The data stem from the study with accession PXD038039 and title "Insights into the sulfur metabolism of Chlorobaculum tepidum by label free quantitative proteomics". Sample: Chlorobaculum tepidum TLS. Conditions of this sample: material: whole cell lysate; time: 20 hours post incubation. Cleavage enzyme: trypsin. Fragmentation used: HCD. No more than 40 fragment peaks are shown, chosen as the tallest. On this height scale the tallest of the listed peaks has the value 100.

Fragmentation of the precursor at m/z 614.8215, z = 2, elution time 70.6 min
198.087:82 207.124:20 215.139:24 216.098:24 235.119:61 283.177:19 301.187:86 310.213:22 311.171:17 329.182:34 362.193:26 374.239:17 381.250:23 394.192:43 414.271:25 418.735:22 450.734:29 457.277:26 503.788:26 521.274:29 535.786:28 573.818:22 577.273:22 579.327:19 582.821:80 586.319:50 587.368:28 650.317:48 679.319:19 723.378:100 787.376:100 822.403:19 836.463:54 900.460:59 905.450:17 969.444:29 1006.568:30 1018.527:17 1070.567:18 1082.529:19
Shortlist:
1. GTGLLHEM[+15.9949]NLK, 99%
PTMs: oxidation on M8
Calculated monoisotopic mass: 1227.6282 Da
Error: +0.2 ppm
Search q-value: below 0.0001
From protein: Small ribosomal subunit protein bS16 (rpsP, Q8KD88)
Protein's organism: Chlorobaculum tepidum
Observed mass: 1227.628 Da
Residues the ladder does not order: G1-T2
Peak labels:
y3: 374.239
y4: 521.274
y5: 650.317
y6: 787.376
y6++: 394.192
y7: 900.460
y7++: 450.734
y9: 1070.567
y9++: 535.786
b3: 216.098
b4: 329.182
b6: 579.327
b9: 969.444
b10: 1082.529
y4-CH4SO: 457.277
y5-CH4SO: 586.319
y6-CH4SO: 723.378
y6-CH4SO++: 362.193
y7-CH4SO: 836.463
y7-CH4SO++: 418.735
y9-CH4SO: 1006.568
y9-CH4SO++: 503.788
b3-H2O: 198.087
b4-H2O: 311.171
b9-CH4SO: 905.450
b10-CH4SO: 1018.527
a4: 301.187
p-CH4SO++: 582.821